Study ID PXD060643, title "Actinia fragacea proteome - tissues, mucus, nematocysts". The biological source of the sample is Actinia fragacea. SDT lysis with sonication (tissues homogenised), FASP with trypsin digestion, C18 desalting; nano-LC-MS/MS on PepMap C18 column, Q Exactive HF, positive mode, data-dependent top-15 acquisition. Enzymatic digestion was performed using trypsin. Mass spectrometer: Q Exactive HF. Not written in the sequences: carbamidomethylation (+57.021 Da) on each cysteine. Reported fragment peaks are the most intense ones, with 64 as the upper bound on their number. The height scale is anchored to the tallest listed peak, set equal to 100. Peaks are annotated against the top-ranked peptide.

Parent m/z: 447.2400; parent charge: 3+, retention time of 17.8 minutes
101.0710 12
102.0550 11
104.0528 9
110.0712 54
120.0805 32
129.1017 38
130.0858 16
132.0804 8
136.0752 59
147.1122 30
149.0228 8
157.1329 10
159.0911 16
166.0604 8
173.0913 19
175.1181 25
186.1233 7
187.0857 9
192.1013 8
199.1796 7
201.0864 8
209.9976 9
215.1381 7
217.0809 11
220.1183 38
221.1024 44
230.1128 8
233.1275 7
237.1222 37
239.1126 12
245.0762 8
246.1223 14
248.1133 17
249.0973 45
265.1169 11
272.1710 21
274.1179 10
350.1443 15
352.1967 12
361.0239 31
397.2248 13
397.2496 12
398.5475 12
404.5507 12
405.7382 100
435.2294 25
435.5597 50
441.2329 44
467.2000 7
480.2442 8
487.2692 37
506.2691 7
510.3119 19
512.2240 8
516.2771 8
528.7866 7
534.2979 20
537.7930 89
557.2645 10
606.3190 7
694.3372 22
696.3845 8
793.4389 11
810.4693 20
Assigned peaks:
101.0710 → a1
110.0712 → immonium H
136.0752 → immonium Y
159.0911 → immonium W
175.1181 → y1
221.1024 → int. HT-H2O
237.1222 → int. TY-CO
239.1126 → int. HT
248.1133 → b2-H2O
249.0973 → b2-NH3
265.1169 → int. TY
272.1710 → y2
350.1443 → b3-NH3
397.2248 → y6-NH3 2+
404.5507 → y9 3+
405.7382 → y6 2+
441.2329 → p-H2O 3+
487.2692 → y7 2+
510.3119 → y4-NH3
512.2240 → b4-H2O
528.7866 → y8-H2O 2+
537.7930 → y8 2+
606.3190 → y9 2+
696.3845 → y5-NH3
793.4389 → y6-NH3
810.4693 → y6
Candidates: {"QHTYPWVRPR": "near certain, 99%"}
PTMs: none
Elemental formula: C62H90N20O14
Calculated mass: 1338.6945 Da
Precursor error: +2.7 ppm
Cleavages seen: 6 of 9
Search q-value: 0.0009
Protein match: Betaine--homocysteine S-methyltransferase 1-like isoform X1 (LOC116297504, A0A6P8I1E8)
Precursor neutral mass: 1338.698 Da
Residues whose order the peaks leave open: P5-R8